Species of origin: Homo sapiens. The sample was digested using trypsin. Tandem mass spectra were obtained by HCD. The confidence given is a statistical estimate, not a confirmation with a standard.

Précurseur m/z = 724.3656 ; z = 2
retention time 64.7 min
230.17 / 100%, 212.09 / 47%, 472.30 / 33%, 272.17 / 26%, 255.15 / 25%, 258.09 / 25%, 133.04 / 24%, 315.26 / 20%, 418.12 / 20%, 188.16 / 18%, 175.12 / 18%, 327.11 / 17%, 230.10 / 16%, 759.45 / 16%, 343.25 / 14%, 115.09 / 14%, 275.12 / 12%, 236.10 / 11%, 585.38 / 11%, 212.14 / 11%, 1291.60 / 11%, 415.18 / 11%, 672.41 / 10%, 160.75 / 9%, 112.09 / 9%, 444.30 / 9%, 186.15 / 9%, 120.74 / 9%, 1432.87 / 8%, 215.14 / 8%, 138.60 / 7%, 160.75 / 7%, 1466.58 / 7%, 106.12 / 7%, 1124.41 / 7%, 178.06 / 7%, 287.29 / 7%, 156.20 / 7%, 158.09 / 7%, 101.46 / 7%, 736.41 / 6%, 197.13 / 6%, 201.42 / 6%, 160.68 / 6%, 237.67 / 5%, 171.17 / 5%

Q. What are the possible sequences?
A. [+229.1629]-IEISSPC[+57.0215]C[+57.0215]PR
Confidence: very high
Other candidates: -

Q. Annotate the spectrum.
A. y1 = 175.12, y2 = 272.17, b1 = 343.25, b2 = 472.30, b3 = 585.38, b4 = 672.41, b5 = 759.45, y1-NH3 = 158.09, y2-NH3 = 255.15, y3-NH3 = 415.18, a1 = 315.26, a2 = 444.30, internal PC[+57.0215]C[+57.0215] = 418.12, immonium R-NH3 = 112.09, immonium C(cam) = 133.04, cleaved tag = 230.17

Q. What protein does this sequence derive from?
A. Keratinocyte proline-rich protein (KPRP, Q5T749), residues 327 to 336.

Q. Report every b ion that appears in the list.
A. b1, b2, b3, b4 and b5.

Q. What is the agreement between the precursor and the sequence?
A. The deviation from the calculated m/z of 724.3654 is +0.3 ppm.

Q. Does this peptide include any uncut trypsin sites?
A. No site was missed.